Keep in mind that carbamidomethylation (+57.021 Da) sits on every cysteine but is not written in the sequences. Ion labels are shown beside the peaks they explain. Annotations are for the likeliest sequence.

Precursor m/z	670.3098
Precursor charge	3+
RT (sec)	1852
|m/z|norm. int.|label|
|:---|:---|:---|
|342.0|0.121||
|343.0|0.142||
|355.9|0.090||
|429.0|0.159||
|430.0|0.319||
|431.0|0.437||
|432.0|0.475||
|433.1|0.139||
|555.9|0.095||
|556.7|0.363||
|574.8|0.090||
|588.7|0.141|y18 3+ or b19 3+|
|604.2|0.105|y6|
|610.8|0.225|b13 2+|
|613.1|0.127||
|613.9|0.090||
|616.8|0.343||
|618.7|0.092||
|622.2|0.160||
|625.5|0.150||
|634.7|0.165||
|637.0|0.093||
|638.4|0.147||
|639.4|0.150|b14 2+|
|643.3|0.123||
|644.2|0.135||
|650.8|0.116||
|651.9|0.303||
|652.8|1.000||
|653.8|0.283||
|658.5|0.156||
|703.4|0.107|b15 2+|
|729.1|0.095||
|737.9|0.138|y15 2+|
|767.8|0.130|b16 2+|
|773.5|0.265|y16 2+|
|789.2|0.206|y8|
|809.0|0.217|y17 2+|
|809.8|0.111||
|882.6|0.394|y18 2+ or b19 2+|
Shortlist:
- GSTFAAHPHAAGDGQESAAAR 0.90
Formula: C83H125N29O30
Calculated mass: 2007.9147 Da
Precursor error: -3.6 ppm
Bonds covered: 7 of 20
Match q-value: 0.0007
Neutral mass: 2007.908 Da

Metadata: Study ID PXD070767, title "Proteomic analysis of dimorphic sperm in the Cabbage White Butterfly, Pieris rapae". Sample organism: Pieris rapae rapae. Conditions of this sample: health: wild-caught adult male. Enzyme used for proteolysis: trypsin. The spectra come from Orbitrap Fusion Lumos, and fragmentation was by CID. Fragment masses are of low resolution, good to about 0.5 m/z.